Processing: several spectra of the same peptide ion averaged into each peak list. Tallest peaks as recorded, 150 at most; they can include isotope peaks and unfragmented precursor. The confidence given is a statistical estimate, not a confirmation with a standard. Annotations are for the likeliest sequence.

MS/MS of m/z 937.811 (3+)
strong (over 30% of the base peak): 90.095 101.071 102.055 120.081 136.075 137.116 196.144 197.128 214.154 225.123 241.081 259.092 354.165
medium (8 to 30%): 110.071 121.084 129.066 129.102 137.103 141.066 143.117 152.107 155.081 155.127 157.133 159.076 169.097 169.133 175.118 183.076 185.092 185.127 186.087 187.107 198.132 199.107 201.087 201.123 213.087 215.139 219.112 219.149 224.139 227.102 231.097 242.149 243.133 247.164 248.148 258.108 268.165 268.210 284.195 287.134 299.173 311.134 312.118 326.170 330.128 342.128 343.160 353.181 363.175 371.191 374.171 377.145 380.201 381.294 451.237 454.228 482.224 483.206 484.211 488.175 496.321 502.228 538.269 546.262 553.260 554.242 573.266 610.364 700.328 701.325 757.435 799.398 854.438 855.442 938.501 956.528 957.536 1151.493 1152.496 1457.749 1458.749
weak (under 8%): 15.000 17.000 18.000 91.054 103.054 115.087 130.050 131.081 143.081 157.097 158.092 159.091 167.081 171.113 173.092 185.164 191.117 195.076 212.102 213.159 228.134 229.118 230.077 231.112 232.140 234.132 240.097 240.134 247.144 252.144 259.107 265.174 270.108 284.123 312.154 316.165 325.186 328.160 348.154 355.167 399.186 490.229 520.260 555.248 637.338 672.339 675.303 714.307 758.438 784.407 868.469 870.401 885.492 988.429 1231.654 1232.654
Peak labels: 155.127 y1, 268.210 y2, 381.294 y3, 496.321 y4, 610.364 y5, 757.435 y6, 885.492 y7, 956.528 y8, 1231.654 y10, 1457.749 y12, 242.149 b2, 371.191 b3, 137.116 y1-H2O, 868.469 y7-NH3, 672.339 y11-NH3^2, 224.139 b2-H2O, 225.123 b2-NH3, 353.181 b3-H2O, 354.165 b3-NH3, 482.224 b4-H2O, 483.206 b4-NH3, 553.260 b5-H2O, 554.242 b5-NH3, 700.328 b6-H2O, 799.398 b7-H2O, 101.071 a1, 214.154 a2, 287.134 SAQ internal, 312.118 EEA-H2O internal, 328.160 QAQ internal, 330.128 EEA internal, 342.128 DPE internal, 343.160 NDL internal, 348.154 EAF internal, 374.171 PEF internal, 377.145 FND internal, 380.201 QK[Label:13C(6)15N(2)]D internal, 451.237 AQK[Label:13C(6)15N(2)]D internal, 490.229 FNDL internal, 502.228 PEFQ internal, 573.266 PEFQA internal, 701.325 PEFQAQ internal, 102.055 imm. E, 120.081 imm. F, 121.084 imm. F 13C, 355.167 b3-NH3 13C, 484.211 b4-NH3 13C, 555.248 b5-NH3 13C, 758.438 y6 13C, 957.536 y8 13C, 1232.654 y10 13C, 1458.749 y12 13C
Candidate peptides:
* QLEEAFVSAQK[Label:13C(6)15N(2)]DPEFQAQFNDLLK[Label:13C(6)15N(2)] [90%]
Modified residues: a heavy SILAC label on K11 and a heavy SILAC label on K24 | Elemental formula: C114[13C]12H191N27[15N]4O41 | Calculated mass: 2810.4098 Da | Share of listed intensity explained: 45% | Species: Escherichia coli | Order not fixed by the main ion series: Q1-L2, E4-D12, P13-E14, F15-Q16

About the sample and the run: Species of origin: Escherichia coli. Which fragmentation method? HCD.